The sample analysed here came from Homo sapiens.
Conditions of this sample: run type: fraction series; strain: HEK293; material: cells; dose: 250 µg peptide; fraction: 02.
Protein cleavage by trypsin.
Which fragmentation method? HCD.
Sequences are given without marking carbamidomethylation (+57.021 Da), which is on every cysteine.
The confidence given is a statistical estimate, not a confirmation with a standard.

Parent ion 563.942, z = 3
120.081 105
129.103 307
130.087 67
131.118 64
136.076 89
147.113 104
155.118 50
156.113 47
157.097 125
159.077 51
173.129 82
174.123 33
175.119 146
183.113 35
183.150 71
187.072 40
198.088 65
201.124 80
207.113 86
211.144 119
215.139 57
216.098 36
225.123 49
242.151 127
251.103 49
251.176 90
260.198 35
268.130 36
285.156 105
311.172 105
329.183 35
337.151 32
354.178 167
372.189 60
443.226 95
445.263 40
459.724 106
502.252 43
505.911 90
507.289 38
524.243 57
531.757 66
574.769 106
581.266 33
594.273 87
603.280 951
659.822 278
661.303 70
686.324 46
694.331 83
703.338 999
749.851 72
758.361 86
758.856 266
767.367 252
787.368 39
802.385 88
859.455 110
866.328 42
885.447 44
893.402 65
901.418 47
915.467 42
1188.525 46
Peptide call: [+43.0058]-LQSIGTENTEENRR, 99%
Mods: carbamylation on the N-terminus
Calculated mass: 1688.8078 Da
Matched intensity: 55%
Cleavages seen: 9 of 13
Protein's organism: Homo sapiens
Neutral mass: 1688.804 Da
Identified fragments: 175.12 y1; 445.26 y3; 459.72 y7++; 524.24 y8++; 574.77 y9++; 603.28 y10++; 659.82 y11++; 767.37 y13++; 157.10 b1; 285.16 b2; 372.19 b3; 758.36 b13++; 686.32 y5-NH3; 787.37 y6-NH3; 901.42 y7-NH3; 1188.53 y10-NH3; 594.27 y10-H2O++; 694.33 y12-H2O++; 758.86 y13-NH3++; 268.13 b2-NH3; 354.18 b3-H2O; 129.10 a1; 159.08 internal GT; 173.13 internal SI-CO; 183.11 internal SI-H2O; 198.09 internal QS-H2O; 201.12 internal SI; 216.10 internal QS; 311.17 internal QSI-H2O; 329.18 internal QSI